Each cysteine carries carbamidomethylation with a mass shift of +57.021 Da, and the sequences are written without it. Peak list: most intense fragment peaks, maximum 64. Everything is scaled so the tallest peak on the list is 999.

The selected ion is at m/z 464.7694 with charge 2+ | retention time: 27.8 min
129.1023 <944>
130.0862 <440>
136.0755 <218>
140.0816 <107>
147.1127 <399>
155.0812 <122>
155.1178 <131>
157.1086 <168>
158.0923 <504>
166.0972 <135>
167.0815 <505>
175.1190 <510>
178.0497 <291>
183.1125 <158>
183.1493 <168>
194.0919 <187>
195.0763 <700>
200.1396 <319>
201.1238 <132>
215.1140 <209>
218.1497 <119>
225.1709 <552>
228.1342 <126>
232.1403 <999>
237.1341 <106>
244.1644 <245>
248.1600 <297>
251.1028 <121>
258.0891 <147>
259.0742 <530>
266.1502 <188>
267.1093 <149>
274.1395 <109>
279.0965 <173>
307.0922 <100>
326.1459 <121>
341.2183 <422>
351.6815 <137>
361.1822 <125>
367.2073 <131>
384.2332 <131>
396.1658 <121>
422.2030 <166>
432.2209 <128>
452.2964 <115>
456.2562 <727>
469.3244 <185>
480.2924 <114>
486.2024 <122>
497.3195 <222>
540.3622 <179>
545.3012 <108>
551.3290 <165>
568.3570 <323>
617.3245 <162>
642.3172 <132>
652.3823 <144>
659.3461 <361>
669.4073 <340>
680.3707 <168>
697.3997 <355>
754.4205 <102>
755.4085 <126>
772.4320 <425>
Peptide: RINLAEGR
Estimated probability: 0.99
Molecular formula: C38H69N15O12
Theoretical neutral mass: 927.5250 Da
Precursor error: -0.8 ppm
Bonds covered: 7 of 7
Residues the ladder does not order: none
Assignments: y1-H2O 157.1086 | y1-NH3 158.0923 | y1 175.1190 | y2-NH3 215.1140 | y2 232.1403 | internal INL 341.2183 | y3 361.1822 | b3-NH3 367.2073 | b3 384.2332 | y4 432.2209 | prec-NH3^2 456.2562 | a4 469.3244 | b4-NH3 480.2924 | b4 497.3195 | a5 540.3622 | y5 545.3012 | b5-NH3 551.3290 | b5 568.3570 | y6-NH3 642.3172 | y6 659.3461 | a6 669.4073 | b6-NH3 680.3707 | b6 697.3997 | b7 754.4205 | y7-NH3 755.4085 | y7 772.4320

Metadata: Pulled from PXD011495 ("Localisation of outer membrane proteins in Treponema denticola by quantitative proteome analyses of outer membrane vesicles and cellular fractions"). Sample species: Treponema denticola ATCC 35405. Sample details: strain: ATCC 35405. The sample was digested using trypsin. MS instrument: Q Exactive.